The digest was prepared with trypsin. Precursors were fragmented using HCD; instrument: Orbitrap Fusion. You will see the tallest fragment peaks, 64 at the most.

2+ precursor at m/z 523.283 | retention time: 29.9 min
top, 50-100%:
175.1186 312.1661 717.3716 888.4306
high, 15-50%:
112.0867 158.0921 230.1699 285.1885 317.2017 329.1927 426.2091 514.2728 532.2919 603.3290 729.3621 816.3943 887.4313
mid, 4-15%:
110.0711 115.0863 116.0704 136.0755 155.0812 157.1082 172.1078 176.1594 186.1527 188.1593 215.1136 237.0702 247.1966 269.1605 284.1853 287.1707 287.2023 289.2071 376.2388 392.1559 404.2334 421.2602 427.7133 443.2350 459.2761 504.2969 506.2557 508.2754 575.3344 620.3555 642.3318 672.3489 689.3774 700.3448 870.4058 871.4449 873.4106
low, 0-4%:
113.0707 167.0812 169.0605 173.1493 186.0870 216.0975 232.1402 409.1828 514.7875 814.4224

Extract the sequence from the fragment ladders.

The 2+ precursor ion, m/z 523.283, has neutral mass 1044.551 Da.

The y ions, taken from the C-terminus, build up from water plus a proton (19.018):
y1 175.1186: +156.1008 = R
y2 232.1402: +57.0216 = G
y3 329.1927: +97.0525 = P
y4 443.2350: +114.0423 = N
y5 514.2728: +71.0378 = A
y6 642.3318: +128.0590 = Q
y7 729.3621: +87.0303 = S
Step from the last y ion to MH+: 316.20 = S with the terminal +229.16

b ions read from the N-terminal end; the starting point is a proton (1.007):
b1 317.2017: +316.1944 = S with the terminal +229.16
b2 404.2334: +87.0317 = S
b3 532.2919: +128.0585 = Q
b4 603.3290: +71.0371 = A
b5 717.3716: +114.0426 = N
b6 814.4224: +97.0508 = P
b7 871.4449: +57.0225 = G
From the last b ion to the whole peptide (MH+, less water): 156.10 = R

Matched to [TMT6plex]-SSQANPGR, 1044.552 Da calc.

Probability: 99%
Peak assignments: {"R-NH3 immonium": 112.0867, "PG internal": 155.0812, "y1-H2O": 157.1082, "y1-NH3": 158.0921, "y1": 175.1186, "AN internal": 186.0870, "y2-NH3": 215.1136, "SQ internal": 216.0975, "intact tag": 230.1699, "y2": 232.1402, "a1": 289.2071, "y3-NH3": 312.1661, "b1": 317.2017, "y3": 329.1927, "a2": 376.2388, "b2": 404.2334, "y4-NH3": 426.2091, "y4": 443.2350, "a3": 504.2969, "y5": 514.2728, "b3": 532.2919, "a4": 575.3344, "b4": 603.3290, "y6": 642.3318, "a5": 689.3774, "b5-NH3": 700.3448, "b5": 717.3716, "y7": 729.3621, "b6": 814.4224, "b7": 871.4449}